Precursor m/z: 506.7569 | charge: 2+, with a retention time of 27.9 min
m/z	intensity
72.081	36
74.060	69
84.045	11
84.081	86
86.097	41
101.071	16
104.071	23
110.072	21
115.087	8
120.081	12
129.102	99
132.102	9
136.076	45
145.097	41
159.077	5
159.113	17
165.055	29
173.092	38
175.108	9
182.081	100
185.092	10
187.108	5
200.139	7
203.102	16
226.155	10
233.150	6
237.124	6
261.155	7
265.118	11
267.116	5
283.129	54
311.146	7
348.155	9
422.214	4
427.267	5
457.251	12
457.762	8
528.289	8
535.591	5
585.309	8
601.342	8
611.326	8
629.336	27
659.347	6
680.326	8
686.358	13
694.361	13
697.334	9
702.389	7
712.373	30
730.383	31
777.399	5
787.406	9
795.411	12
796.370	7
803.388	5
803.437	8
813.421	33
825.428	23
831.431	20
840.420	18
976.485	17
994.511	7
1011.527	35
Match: TAQRATTTY [confident]
Modifications: none
Molecular formula: C42H69N13O16
Error: +0.7 ppm
Bonds covered: 6 of 8
Protein's organism: Homo sapiens
Residues the ladder does not order: T1-A2, Q3-R4
Fragment matches: 74.060 -> a_1, 84.045 -> immonium Q-NH3, 101.071 -> immonium Q, 136.076 -> immonium Y, 145.097 -> a_2, 173.092 -> b_2, 175.108 -> int TT-CO, 182.081 -> y_1, 185.092 -> int TT-H2O, 203.102 -> int TT, 265.118 -> y_2-H2O, 283.129 -> y_2, 457.251 -> b_4, 528.289 -> b_5, 601.342 -> a_6, 611.326 -> b_6-H2O, 629.336 -> b_6, 702.389 -> a_7, 730.383 -> b_7, 803.437 -> a_8, 813.421 -> b_8-H2O, 831.431 -> b_8, 840.420 -> y_7

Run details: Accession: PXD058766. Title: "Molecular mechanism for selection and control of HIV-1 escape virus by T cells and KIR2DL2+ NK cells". Species in the dataset: Homo sapiens and Human immunodeficiency virus 1. Experimental condition: strain: CD4.221-C*12:02; material: B lymphoblastoid cells; treatment: HIV-1 NL4-3 PolV472A infection; genotype: virus Pol V472A mutant; time: 3 days post infection; extract: HLA class I peptides (W6/32 immunoprecipitation); fraction: even fraction pool. Data were acquired on peptides that had not been treated with a protease. Instrument of acquisition: Q Exactive HF.